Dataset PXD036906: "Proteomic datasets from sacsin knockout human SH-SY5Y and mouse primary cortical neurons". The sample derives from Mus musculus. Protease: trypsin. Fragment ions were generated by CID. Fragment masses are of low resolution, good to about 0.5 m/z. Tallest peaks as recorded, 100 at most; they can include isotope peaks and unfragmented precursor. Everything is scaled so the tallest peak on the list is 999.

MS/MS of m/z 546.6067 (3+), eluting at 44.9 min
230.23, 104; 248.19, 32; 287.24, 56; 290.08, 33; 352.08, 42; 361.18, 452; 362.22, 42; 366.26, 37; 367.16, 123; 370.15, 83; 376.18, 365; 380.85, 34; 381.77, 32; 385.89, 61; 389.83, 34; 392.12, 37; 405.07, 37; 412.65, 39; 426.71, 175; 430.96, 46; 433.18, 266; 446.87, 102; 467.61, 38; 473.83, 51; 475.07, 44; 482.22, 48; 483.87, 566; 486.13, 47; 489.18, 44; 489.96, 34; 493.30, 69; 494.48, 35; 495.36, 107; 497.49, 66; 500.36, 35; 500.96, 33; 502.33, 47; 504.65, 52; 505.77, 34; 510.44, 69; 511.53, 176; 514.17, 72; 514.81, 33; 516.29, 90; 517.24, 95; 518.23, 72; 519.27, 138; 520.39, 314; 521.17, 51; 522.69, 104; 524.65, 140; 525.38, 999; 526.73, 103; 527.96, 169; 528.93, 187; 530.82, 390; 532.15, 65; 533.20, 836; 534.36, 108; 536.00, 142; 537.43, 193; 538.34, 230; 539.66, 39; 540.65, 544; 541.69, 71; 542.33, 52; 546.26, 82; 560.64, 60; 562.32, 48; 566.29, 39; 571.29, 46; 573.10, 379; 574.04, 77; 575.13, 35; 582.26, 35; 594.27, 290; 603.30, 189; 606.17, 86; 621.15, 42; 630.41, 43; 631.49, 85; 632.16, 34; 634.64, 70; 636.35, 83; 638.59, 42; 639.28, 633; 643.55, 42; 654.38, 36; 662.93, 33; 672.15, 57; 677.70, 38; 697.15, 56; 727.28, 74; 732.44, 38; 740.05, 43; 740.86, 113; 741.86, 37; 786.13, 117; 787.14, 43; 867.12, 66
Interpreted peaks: 361.18 (y2 +WR), 573.10 (y4 +PD), 672.15 (y5 +V), 786.13 (y6 +N), 636.35 (y10²⁺), 367.16 (b1 +[TMT6plex]-H), 370.15 (b4²⁺ +PDC[Carbamidomethyl]), 426.71 (b5²⁺ +I), 483.87 (b6²⁺ +N), 533.20 (b7²⁺ +V), 639.28 (b9²⁺ +PD), 540.65 (p-H2O³⁺), 362.22 (y2+i), 574.04 (y4+i), 787.14 (y6+i)
Best hit: [TMT6plex]-HPDC[Carbamidomethyl]INVPDWR
Confidence: 99%
Molecular formula: C69[13C]4H109N20[15N]O20S
Monoisotopic mass: 1636.7983 Da
Explained intensity: 34%
Bond coverage: 6 of 10
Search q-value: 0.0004
Protein match: Cell migration-inducing and hyaluronan-binding protein (Cemip, Q8BI06)
Protein positions: 983-993
Protein's organism: Mus musculus
Measured neutral mass: 1636.798 Da